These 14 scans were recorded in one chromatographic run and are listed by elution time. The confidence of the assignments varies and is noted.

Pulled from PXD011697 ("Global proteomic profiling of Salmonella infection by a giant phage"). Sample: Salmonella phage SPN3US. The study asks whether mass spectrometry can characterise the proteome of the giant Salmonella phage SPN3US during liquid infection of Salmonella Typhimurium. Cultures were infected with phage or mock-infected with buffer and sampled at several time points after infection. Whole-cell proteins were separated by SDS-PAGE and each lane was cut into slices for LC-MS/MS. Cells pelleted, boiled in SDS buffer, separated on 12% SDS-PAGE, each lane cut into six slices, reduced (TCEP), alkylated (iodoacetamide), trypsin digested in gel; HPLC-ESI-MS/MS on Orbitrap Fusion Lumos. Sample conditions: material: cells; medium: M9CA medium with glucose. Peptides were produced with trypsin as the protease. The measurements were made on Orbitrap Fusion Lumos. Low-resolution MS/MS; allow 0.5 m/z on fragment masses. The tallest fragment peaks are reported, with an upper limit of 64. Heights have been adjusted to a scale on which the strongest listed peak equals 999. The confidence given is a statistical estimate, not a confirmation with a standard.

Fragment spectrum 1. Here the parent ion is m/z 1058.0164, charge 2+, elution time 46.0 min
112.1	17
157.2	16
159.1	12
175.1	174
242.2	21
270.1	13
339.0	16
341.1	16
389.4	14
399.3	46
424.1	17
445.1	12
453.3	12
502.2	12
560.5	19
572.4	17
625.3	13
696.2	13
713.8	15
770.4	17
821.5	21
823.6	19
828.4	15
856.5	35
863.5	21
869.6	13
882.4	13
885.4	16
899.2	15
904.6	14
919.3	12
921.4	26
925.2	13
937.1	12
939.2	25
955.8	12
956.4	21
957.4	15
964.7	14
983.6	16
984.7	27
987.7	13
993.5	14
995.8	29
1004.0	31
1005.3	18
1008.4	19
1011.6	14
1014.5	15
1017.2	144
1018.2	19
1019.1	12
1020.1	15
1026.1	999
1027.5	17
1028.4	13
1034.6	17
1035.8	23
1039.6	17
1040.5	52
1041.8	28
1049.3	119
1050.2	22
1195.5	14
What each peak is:
175.1,y1+ +R
399.3,b3+ +RIE
856.5,b8+
242.2,a2+
1049.3,p-H2O++
ID: RIEAVTGEGAM[+15.9949]ATVHAQSDR
Confidence: highly likely, 90%
PTMs: oxidation on M11
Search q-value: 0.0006

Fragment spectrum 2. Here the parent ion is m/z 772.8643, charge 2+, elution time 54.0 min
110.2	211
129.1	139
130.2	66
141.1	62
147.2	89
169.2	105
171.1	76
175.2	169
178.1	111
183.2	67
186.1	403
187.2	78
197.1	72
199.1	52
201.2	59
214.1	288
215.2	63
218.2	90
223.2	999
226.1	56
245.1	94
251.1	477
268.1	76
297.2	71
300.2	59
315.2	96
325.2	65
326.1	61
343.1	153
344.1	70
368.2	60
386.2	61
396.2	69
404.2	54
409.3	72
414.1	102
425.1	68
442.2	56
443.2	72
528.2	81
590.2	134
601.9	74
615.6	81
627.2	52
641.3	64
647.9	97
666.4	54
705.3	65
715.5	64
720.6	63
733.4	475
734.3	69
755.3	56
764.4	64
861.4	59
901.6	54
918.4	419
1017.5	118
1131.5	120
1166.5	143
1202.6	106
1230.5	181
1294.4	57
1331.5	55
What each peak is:
147.2,y1+ +K
218.2,y2+ +A
404.2,y4+ +GE
590.2,y5+ +W
705.3,y6+ +D
1294.4,y11+
647.9,y11++
251.1,b2+ +HI
129.1,y1-H2O+
201.2,y2-NH3+
386.2,y4-H2O+
223.2,a2+
ID: HIPM[+15.9949]VVM[+15.9949]DWGEAK
Confidence: almost certain, 99%
PTMs: oxidation on M4 and oxidation on M7
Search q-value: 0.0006

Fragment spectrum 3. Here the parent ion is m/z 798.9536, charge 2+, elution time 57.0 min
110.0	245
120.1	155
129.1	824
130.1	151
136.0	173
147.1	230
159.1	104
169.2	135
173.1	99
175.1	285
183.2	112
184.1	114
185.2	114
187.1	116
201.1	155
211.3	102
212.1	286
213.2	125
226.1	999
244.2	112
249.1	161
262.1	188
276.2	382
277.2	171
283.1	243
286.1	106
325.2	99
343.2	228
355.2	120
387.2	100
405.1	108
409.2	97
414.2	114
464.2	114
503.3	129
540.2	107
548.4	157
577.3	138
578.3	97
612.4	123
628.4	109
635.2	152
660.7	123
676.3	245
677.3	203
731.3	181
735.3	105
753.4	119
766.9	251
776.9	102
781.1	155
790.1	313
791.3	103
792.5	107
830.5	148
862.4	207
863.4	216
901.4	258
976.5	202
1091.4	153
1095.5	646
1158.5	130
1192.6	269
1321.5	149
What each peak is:
147.1,y1+ +K
343.2,y3+ +PV
414.2,y4+ +A
628.4,y6+ +LT
1095.5,y11+
548.4,y11++
612.4,y12++ +K
129.1,y1-H2O+
325.2,y3-H2O+
249.1,a2+
790.1,p-H2O++
ID: FEPKPAGELLTAPVK
Confidence: almost certain, 99%
PTMs: none
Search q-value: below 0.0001

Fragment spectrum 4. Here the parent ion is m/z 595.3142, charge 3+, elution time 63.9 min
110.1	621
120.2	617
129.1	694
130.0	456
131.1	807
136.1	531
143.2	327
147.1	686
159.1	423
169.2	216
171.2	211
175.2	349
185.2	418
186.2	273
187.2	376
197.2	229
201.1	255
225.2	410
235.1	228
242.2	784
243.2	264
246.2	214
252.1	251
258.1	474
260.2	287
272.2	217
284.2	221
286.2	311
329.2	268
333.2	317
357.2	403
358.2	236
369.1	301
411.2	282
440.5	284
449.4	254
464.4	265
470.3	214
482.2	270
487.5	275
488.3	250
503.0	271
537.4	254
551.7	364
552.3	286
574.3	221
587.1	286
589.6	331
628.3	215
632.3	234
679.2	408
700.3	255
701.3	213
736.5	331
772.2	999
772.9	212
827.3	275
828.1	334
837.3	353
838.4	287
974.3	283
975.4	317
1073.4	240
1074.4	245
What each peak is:
147.1,y1+ +K
333.2,y2+ +W
700.3,y5+ +GYF
837.3,y6+ +H
974.3,y7+ +H
1073.4,y8+ +V
537.4,y8++
679.2,y11++ +AVI
736.5,y12++ +D
772.2,y13++ +A
242.2,b2+ +LQ
129.1,y1-H2O+
411.2,b4-NH3+
482.2,b5-NH3+
589.6,p-H2O+++
110.1,H immonium
120.2,F immonium
136.1,Y immonium
159.1,W immonium
ID: LQADAVIVHHGYFWK
Confidence: almost certain, 99%
PTMs: none
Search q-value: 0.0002

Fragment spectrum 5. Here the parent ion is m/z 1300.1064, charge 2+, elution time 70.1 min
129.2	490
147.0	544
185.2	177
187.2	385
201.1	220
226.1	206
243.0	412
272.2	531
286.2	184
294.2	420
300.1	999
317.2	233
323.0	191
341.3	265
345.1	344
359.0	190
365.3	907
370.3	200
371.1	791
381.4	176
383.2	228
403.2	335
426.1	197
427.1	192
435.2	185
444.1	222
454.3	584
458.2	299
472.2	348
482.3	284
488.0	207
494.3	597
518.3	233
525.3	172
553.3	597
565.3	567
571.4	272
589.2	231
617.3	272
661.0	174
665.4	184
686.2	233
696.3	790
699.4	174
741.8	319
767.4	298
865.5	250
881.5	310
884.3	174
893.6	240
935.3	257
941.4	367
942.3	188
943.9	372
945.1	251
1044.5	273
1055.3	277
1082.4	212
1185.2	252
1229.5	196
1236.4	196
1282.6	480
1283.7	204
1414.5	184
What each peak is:
147.0,y1+ +K
294.2,y2+ +F
365.3,y3+ +A
494.3,y4+ +E
565.3,y5+ +A
696.3,y6+ +M
767.4,y7+ +A
881.5,y8+ +N
1082.4,y10+ +SN
1229.5,y11+ +F
1414.5,y13+ +AN
187.2,b2+ +DA
300.1,b3+ +I
371.1,b4+ +A
472.2,b5+ +T
571.4,b6+ +V
941.4,b9+ +NKQ
129.2,y1-H2O+
454.3,b5-H2O+
553.3,b6-H2O+
272.2,a3+
444.1,a5+
942.3,b9+ M+1
ID: DAIATVNKQEDANFSNNAMAEAFK
Confidence: almost certain, 99%
PTMs: none
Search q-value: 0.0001

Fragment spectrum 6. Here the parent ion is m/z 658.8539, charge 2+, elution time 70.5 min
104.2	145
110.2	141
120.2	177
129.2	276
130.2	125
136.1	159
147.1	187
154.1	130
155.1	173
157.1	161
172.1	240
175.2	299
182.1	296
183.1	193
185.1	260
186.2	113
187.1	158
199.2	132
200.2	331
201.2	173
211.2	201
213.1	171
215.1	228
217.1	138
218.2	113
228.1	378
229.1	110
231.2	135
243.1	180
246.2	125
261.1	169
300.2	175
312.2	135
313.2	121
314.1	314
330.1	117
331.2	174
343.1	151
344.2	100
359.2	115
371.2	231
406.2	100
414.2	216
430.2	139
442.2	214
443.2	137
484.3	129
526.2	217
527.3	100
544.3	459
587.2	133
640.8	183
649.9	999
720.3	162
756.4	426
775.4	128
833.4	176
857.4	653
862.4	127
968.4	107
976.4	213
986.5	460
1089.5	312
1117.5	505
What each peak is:
175.2,y1+ +R
246.2,y2+ +A
359.2,y3+ +L
430.2,y4+ +A
544.3,y5+ +N
756.4,y7+ +VI
857.4,y8+ +T
986.5,y9+ +E
1117.5,y10+ +M
200.2,b2+ +QA
331.2,b3+ +M
157.1,y1-H2O+
228.1,y2-H2O+
526.2,y5-H2O+
968.4,y9-H2O+
182.1,b2-H2O+
314.1,b3-NH3+
442.2,b4-H2O+
172.1,a2+
649.9,p-H2O++
527.3,y5-H2O+ M+1
ID: QAMETVINALAR
Confidence: almost certain, 99%
PTMs: none
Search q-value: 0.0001

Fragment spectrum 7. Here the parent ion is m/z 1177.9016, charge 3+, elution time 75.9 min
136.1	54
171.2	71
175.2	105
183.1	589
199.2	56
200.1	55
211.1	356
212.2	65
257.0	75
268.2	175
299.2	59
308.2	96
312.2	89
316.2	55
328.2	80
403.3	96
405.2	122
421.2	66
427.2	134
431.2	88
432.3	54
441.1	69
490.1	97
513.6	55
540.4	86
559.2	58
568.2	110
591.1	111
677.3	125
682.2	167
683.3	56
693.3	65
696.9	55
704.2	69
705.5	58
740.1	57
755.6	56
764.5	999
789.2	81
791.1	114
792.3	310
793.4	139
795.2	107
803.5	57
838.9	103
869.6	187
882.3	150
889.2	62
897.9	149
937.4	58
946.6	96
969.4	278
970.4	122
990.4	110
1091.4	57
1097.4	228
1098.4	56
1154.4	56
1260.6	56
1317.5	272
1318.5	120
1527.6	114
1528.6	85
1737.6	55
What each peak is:
175.2,y1+ +R
405.2,y3+ +TE
568.2,y4+ +Y
682.2,y5+ +N
795.2,y6+ +L
882.3,y7+ +S
969.4,y8+ +S
1097.4,y9+ +Q
1260.6,y10+ +Y
1317.5,y11+ +G
1527.6,y13+ +PI
764.5,y13++
869.6,y15++ +PL
171.2,b2+ +VA
299.2,b3+ +Q
427.2,b4+ +Q
677.3,b6+ +IH
792.3,b7+ +D
990.4,b9+ +PT
791.1,b15++
897.9,b17++ +LT
946.6,b18++ +P
937.4,b18-H2O++
540.4,b5+ or y9-H2O++
136.1,Y immonium
683.3,y5+ M+1
793.4,b7+ M+1
970.4,y8+ M+1
1098.4,y9+ M+1
1318.5,y11+ M+1
1528.6,y13+ M+1
ID: VAQQIHDPTTGSDDDLTPLPIGYQSSLNYTER
Confidence: almost certain, 99%
PTMs: none
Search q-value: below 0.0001
Organism: Salmonella phage

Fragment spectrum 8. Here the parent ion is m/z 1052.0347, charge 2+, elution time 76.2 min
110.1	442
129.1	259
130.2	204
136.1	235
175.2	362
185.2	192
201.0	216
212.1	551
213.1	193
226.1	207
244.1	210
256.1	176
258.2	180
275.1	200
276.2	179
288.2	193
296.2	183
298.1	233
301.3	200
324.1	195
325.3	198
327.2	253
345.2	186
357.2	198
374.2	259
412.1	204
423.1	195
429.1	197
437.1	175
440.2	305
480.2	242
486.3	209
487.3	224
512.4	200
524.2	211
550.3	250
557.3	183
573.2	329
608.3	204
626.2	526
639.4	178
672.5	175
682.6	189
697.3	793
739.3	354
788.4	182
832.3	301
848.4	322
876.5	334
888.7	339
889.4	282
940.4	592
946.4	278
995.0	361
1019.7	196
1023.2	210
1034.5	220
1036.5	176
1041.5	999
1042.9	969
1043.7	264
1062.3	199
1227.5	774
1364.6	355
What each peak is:
175.2,y1+ +R
374.2,y3+ +AQ
487.3,y4+ +L
697.3,y6+ +PL
940.4,y9+ +GGE
1041.5,y10+ +T
1227.5,y11+ +W
1364.6,y12+ +H
832.3,y15++ +GEI
946.4,y17++ +DI
995.0,y18++ +P
212.1,b2+ +NP
327.2,b3+ +D
440.2,b4+ +I
626.2,b6+ +GE
739.3,b7+ +I
876.5,b8+ +H
1062.3,b9+ +W
639.4,b12++ +TGG
357.2,y3-NH3+
423.1,b4-NH3+
480.2,b5-NH3+
608.3,b6-H2O+
412.1,a4+
848.4,a8+
1042.9,p-H2O++
110.1,H immonium
ID: NPDIGEIHWTGGEPLLAQR
Confidence: almost certain, 99%
PTMs: none
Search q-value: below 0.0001
Organism: Salmonella phage

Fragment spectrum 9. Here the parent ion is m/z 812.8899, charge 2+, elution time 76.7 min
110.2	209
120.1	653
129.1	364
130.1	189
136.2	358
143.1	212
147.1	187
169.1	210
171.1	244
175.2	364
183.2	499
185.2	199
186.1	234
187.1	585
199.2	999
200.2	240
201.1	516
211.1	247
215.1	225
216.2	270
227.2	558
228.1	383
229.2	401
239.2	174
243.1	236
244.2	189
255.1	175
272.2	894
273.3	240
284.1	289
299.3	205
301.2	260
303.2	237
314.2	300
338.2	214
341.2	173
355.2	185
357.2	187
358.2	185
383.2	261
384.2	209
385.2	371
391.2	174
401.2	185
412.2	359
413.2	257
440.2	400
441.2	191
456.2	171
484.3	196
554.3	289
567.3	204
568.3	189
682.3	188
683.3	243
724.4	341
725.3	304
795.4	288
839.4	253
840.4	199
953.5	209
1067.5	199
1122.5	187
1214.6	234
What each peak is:
175.2,y1+ +R
272.2,y2+ +P
385.2,y3+ +L
484.3,y4+ +V
229.2,b2+ +EV
255.1,y2-NH3+
211.1,b2-H2O+
201.1,a2+
120.1,F immonium
ID: EVFGADM[+15.9949]LDM[+15.9949]VLPR
Confidence: highly likely, 90%
PTMs: oxidation on M7 and oxidation on M10
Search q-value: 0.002

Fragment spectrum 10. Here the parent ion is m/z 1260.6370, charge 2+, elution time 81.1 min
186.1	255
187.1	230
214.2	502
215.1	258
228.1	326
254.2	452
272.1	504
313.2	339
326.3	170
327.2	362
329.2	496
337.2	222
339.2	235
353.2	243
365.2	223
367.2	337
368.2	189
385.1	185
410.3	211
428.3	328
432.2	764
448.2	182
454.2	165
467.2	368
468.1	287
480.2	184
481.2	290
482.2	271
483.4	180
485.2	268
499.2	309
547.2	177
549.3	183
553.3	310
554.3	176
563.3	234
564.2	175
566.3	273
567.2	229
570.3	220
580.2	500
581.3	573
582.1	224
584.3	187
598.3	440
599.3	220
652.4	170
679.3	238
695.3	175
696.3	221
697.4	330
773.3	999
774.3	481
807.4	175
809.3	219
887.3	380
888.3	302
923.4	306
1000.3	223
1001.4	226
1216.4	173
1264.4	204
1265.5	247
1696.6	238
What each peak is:
432.2,y4+
547.2,y5+ +D
773.3,y7+ +PE
887.3,y8+ +N
1000.3,y9+ +I
1216.4,y11+ +TD
272.1,b3+ +GIT
385.1,b4+ +I
499.2,b5+ +N
598.3,b6+ +V
697.4,b7+ +V
254.2,b3-H2O+
367.2,b4-H2O+
481.2,b5-H2O+
580.2,b6-H2O+
581.3,b6-NH3+
679.3,b7-H2O+
807.4,b8-H2O+
570.3,a6+
582.1,b6-NH3+ M+1
599.3,b6+ M+1
774.3,y7+ M+1
ID: GITINVVQPGPIDTDINPEDGPMK
Confidence: highly likely, 90%
PTMs: none
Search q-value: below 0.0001

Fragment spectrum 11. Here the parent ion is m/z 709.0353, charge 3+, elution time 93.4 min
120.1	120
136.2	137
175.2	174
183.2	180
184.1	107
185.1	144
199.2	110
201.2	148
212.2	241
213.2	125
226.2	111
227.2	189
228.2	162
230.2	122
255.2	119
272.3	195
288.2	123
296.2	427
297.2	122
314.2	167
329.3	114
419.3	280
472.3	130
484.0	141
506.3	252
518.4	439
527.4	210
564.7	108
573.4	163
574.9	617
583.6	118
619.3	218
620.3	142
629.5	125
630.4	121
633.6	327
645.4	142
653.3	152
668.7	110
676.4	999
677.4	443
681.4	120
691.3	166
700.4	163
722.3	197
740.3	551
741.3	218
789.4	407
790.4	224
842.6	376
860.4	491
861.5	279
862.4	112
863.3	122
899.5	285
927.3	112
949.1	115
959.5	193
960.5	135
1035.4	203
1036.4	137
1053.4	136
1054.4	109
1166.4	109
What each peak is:
175.2,y1+ +R
272.3,y2+ +P
506.3,y4+ +SF
619.3,y5+ +L
676.4,y6+ +G
789.4,y7+ +L
860.4,y8+ +A
959.5,y9+ +V
227.2,b4++
653.3,b6+ +EA
740.3,b7+ +S
484.0,b9++ +PE
1053.4,b10+ +S
527.4,b10++
1166.4,b11+ +L
583.6,b11++
633.6,b12++ +V
668.7,b13++ +A
927.3,b18++
722.3,b7-H2O+
1035.4,b10-H2O+
518.4,b10-H2O++
574.9,b11-H2O++
419.3,y3+ or b8++
120.1,F immonium
677.4,y6+ M+1
741.3,b7+ M+1
790.4,y7+ M+1
861.5,y8+ M+1
960.5,y9+ M+1
1036.4,b10-H2O+ M+1
1054.4,b10+ M+1
ID: HSIDEASPESLVALGLSFPR
Confidence: almost certain, 99%
PTMs: none
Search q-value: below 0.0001
Organism: Salmonella phage

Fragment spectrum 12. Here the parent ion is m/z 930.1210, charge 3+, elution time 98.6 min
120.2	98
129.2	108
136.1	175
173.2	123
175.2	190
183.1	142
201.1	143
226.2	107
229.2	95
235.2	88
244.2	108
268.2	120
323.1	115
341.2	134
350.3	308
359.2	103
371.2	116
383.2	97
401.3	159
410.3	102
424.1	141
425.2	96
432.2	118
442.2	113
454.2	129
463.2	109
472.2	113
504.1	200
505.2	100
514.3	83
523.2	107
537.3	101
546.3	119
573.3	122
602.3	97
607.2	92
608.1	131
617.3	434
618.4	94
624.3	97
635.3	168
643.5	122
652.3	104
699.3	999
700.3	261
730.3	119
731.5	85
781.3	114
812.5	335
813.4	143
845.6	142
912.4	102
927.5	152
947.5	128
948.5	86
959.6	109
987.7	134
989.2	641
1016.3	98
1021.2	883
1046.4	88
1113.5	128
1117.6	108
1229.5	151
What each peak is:
175.2,y1+ +R
432.2,y3+ +QE
602.3,y5+ +GL
699.3,y6+ +P
350.3,y6++
812.5,y7+ +I
927.5,y8+ +D
1113.5,y9+ +W
1021.2,y17++
173.2,b2+ +AT
401.3,b4+ +ID
472.2,b5+ +A
635.3,b6+ +Y
845.6,b8+ +IP
989.2,b17++
268.2,b3-H2O+
383.2,b4-H2O+
454.2,b5-H2O+
617.3,b6-H2O+
136.1,Y immonium
618.4,b6-H2O+ M+1
700.3,y6+ M+1
813.4,y7+ M+1
ID: ATIDAYIPPQSLEEM[+15.9949]WDIPGLQER
Confidence: almost certain, 99%
PTMs: oxidation on M15
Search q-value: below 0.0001

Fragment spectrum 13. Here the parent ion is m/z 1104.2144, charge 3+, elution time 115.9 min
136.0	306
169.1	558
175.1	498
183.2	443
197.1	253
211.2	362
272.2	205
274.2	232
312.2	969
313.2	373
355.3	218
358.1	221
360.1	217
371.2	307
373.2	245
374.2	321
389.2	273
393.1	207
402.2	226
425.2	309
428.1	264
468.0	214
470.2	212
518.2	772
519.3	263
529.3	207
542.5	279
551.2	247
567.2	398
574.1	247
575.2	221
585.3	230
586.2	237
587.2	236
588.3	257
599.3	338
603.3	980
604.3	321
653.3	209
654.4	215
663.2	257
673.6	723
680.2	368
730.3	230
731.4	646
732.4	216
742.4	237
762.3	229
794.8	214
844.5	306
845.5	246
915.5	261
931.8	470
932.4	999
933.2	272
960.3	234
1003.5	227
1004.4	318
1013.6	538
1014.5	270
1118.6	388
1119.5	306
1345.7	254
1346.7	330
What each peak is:
175.1,y1+ +R
603.3,y5+
731.4,y6+ +K
844.5,y7+ +L
915.5,y8+ +A
673.6,y12++
932.4,y17++
1013.6,y18++ +Y
1118.6,y20++ +PL
274.2,b3+ +DGT
371.2,b4+ +P
470.2,b5+ +V
567.2,b6-H2O+
585.3,b6+ or y5-H2O+
1345.7,y12+ or b25-H2O++
136.0,Y immonium
604.3,y5+ M+1
732.4,y6+ M+1
ID: DGTPVDLC[+57.0215]GC[+57.0215]PLYPASFDPVFSALKPFIAR
Confidence: highly likely, 90%
PTMs: carbamidomethylation on C8 and carbamidomethylation on C10
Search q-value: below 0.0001

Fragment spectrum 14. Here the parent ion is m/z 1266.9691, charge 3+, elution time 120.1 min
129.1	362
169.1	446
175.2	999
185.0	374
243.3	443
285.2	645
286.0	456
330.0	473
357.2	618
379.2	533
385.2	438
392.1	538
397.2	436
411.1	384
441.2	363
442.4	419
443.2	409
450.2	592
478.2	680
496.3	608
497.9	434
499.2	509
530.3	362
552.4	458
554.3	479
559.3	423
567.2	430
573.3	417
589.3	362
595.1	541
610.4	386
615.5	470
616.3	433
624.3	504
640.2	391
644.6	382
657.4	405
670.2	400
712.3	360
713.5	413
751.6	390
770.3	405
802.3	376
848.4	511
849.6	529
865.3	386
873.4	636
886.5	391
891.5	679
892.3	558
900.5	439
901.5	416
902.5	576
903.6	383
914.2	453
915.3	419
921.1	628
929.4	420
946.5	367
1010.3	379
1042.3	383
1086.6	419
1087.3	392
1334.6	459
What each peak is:
496.3,y4+
595.1,y5+ +V
873.4,b8+
129.1,y1-H2O+ or b2++
ID: QQEALGM[+15.9949]VETKGLTAAIEAADAM[+15.9949]VKSANVMLVGYEK
Confidence: less likely, 30%
Other candidates: QQEALGM[+15.9949]VETKGLTAAIEAADAMVKSANVM[+15.9949]LVGYEK (less likely, 25%); something else (about even, 45%)